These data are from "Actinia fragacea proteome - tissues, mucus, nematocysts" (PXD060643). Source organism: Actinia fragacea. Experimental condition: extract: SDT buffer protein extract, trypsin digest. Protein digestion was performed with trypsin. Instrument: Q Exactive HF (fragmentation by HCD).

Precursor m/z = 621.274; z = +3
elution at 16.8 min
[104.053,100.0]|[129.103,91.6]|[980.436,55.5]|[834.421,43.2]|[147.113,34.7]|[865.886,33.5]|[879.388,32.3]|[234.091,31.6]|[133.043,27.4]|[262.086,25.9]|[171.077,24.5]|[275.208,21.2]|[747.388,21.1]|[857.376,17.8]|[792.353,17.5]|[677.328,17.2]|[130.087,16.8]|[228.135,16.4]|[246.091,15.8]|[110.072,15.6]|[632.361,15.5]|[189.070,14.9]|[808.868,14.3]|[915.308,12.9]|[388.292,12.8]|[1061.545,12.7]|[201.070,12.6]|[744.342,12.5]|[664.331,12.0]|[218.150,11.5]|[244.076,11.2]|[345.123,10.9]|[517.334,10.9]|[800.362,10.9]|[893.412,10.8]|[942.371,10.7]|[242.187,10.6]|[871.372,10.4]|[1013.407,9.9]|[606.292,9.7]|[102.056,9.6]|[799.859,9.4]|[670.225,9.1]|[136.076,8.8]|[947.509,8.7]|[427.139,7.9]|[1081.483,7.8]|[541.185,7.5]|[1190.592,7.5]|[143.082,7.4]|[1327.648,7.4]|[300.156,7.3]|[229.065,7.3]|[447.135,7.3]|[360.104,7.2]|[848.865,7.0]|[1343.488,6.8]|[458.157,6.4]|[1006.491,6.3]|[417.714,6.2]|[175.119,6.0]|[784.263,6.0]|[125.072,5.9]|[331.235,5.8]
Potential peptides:
  MNEC(+57.02)HENLSDDELKK - near certain, 99%
Chemical formula: C74H120N22O30S2; Calculated mass: 1860.7982 Da; Bonds covered: 14 of 14; From protein: Calmodulin-like isoform X1 (LOC116309065, A0A6P8J5S5); Residues: 145-159; Precursor neutral mass: 1860.800 Da; Peptide ends: one end was not made by the enzyme; Order not shown by the fragments: none
Ions assigned: 102.056 = Imm-E, 104.053 = Imm-M, 110.072 = Imm-H, 129.103 = y(1)-H2O, 130.087 = y(1)-NH3, 133.043 = Imm-C(cam), 147.113 = y(1), 228.135 = NL internal, 229.065 = b(2)-NH3, 242.187 = LK internal, 246.091 = b(2), 275.208 = y(2), 360.104 = DDE internal, 388.292 = y(3), 417.714 = y(7)++, 427.139 = EC(+57.02)H internal, 447.135 = SDDE internal, 458.157 = b(7)++, 517.334 = y(4), 541.185 = NEC(+57.02)H internal, 632.361 = y(5), 664.331 = y(11)++, 744.342 = y(12)++, 747.388 = y(6), 799.859 = y(13)-H2O++, 800.362 = y(13)-H2O++ isotope, 808.868 = y(13)++, 834.421 = y(7), 857.376 = y(14)-NH3++, 865.886 = y(14)++, 915.308 = b(7), 947.509 = y(8), 1061.545 = y(9), 1190.592 = y(10), 1327.648 = y(11)